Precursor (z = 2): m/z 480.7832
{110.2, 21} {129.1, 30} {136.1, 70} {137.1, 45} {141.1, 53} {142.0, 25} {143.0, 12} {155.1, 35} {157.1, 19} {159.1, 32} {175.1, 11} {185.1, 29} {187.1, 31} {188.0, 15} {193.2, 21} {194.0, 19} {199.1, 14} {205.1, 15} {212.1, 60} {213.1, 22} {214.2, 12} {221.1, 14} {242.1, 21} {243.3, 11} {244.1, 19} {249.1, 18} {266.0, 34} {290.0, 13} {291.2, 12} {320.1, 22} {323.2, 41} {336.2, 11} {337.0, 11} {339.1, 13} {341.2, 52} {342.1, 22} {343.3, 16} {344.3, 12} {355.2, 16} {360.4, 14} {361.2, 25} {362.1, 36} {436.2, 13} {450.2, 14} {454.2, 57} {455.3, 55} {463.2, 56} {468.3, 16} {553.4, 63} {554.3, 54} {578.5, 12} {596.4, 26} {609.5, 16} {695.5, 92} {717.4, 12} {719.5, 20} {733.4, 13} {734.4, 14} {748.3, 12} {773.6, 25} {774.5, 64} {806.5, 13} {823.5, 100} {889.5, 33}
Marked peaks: 185.1: y1 +R(+10) | 242.1: y2 +G | 355.2: y3 +L | 468.3: y4 +L | 596.4: y5 +Q | 695.5: y6 +V | 823.5: y7 +Q | 266.0: b2 +HQ | 719.5: b6 | 249.1: b2-17
Suggested sequence: HQVQLLGR(+10) - 99%
Explained intensity: 21%; Backbone bonds with an ion: 7 of 7; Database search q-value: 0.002; From protein: Probable ATP-dependent RNA helicase DDX23 (DDX23, Q9BUQ8); Protein positions: 294-301; Residues the ladder does not order: none

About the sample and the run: This one is from Homo sapiens. The protease used was trypsin. The spectra come from Orbitrap Ascend, and fragmentation was by HCD. Fragments were measured at unit resolution, so match them within 0.5 m/z.